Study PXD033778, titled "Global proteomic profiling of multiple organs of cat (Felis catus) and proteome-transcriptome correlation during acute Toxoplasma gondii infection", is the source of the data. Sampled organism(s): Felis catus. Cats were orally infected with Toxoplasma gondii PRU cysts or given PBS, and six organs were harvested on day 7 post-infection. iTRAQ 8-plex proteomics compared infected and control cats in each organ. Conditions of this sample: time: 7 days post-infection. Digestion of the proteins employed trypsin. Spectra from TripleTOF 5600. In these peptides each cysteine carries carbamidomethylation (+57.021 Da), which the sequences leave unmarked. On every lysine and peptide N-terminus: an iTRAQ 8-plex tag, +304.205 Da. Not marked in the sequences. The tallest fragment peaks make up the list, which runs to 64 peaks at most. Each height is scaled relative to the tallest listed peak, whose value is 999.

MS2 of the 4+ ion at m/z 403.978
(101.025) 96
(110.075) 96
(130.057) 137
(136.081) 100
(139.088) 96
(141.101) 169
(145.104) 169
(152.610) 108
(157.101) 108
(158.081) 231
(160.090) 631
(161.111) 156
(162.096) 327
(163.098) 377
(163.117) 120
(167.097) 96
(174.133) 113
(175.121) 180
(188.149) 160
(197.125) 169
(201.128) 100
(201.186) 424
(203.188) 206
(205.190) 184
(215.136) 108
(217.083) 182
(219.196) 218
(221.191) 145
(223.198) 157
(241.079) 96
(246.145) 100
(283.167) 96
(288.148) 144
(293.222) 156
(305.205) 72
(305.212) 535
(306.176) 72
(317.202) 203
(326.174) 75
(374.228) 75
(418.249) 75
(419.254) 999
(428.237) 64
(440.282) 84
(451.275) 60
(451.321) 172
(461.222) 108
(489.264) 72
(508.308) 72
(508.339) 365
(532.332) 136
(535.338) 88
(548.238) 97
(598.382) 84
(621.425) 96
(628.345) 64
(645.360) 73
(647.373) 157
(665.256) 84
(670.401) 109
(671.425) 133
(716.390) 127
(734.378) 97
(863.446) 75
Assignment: NIDSEEIGK
Estimated confidence: high
Monoisotopic mass: 1611.8929 Da
Matched intensity: 25%
Protein: Collagen type VI alpha 3 chain (COL6A3, A0ABI7X184)
Protein positions: 1574-1582
Precursor neutral mass: 1611.883 Da
Residues whose order the peaks leave open: S4-E5
Interpreted peaks: {"451.321": "y1+", "508.339": "y2+", "621.425": "y3+", "419.254": "b1+", "532.332": "b2+", "647.373": "b3+", "863.446": "b5+", "716.390": "b4-H2O+", "305.212": "intact tag"}